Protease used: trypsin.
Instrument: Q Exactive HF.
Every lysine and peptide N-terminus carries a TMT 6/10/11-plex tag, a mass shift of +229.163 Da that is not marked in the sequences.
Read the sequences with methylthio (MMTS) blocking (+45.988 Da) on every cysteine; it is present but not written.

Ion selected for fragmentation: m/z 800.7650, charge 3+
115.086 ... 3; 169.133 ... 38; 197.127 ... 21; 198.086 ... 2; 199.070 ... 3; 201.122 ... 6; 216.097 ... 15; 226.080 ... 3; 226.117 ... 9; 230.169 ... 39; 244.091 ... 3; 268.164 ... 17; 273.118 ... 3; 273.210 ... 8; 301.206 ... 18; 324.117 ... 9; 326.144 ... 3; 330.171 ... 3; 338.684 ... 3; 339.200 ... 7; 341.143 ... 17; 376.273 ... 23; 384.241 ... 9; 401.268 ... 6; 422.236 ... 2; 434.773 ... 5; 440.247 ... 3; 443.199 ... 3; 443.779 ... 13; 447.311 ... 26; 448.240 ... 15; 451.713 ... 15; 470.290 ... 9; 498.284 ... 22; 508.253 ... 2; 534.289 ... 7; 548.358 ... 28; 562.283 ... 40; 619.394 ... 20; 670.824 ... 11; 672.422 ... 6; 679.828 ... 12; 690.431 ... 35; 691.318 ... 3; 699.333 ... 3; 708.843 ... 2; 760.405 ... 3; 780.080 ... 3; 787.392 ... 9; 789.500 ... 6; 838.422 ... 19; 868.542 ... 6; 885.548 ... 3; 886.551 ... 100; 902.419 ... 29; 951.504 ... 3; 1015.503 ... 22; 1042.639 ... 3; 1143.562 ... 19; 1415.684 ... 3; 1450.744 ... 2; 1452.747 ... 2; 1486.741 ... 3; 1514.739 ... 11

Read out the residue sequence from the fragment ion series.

Precursor (3+) at m/z 800.7650: neutral mass 2399.273 Da.

y ladder from the C-terminus, baseline water + proton = 19.018:
y1 376.273: +357.255 = K(+229.16)
y2 447.311: +71.038 = A
y3 548.358: +101.047 = T
y4 619.394: +71.036 = A
y5 690.431: +71.037 = A
y6 789.500: +99.069 = V
y7 886.551: +97.051 = P
y(n) 1042.639: +156.088 = a gap consistent with R, or G + V
Last y ion to MH+: 1357.64 = a gap of unknown composition

b series, N-terminal end first, starting from the mass of a proton (1.007):
b1 301.206: +300.199 = A with the terminal +229.16
b2 448.240: +147.034 = M(+15.99)
b3 562.283: +114.043 = N
b5 787.392: +225.109 = a gap consistent with P + Q
b6 902.419: +115.027 = D
b7 1015.503: +113.084 = L/I
b8 1143.562: +128.059 = Q
b(n) 1514.739: +371.177 = a gap of unknown composition

Given the precursor mass, the b ion at 1143.562 and the y ion at 1042.639 break bonds that are 215.09 apart: a gap consistent with N + T, or Q + S

Result: AM(ox)N<gap 225.109>DLQ<gap 215.09><gap 156.088>PVAATAK, incomplete where a mass is shown. L = Leu or Ile.

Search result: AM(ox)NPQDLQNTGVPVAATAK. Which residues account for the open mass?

Gap 225.109 -> PQ (225.111)
Gap 215.09 -> NT (215.091)
Gap 156.088 -> GV (156.090)
Peptide mass: 2399.288 Da (calculated).

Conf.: 99%
Fragment assignments: [(169.133, "internal VP-CO"), (197.127, "internal VP"), (198.086, "internal NT-H2O"), (216.097, "internal NT"), (226.117, "internal PQ"), (230.169, "whole tag"), (244.091, "internal QD"), (268.164, "internal PVA"), (273.118, "internal NTG"), (273.210, "a1"), (301.206, "b1"), (339.200, "internal PVAA"), (341.143, "internal PQD"), (376.273, "y1"), (384.241, "b2-CH4SO"), (434.773, "y7-H2O(2+)"), (440.247, "internal PVAAT"), (443.779, "y7(2+)"), (447.311, "y2"), (448.240, "b2"), (498.284, "b3-CH4SO"), (534.289, "a3"), (548.358, "y3"), (562.283, "b3"), (619.394, "y4"), (672.422, "y5-H2O"), (690.431, "y5"), (787.392, "b5"), (789.500, "y6"), (838.422, "b6-CH4SO"), (868.542, "y7-H2O"), (886.551, "y7"), (902.419, "b6"), (951.504, "b7-CH4SO"), (1015.503, "b7"), (1042.639, "y9"), (1143.562, "b8"), (1450.744, "b12-CH4SO"), (1486.741, "a12"), (1514.739, "b12")]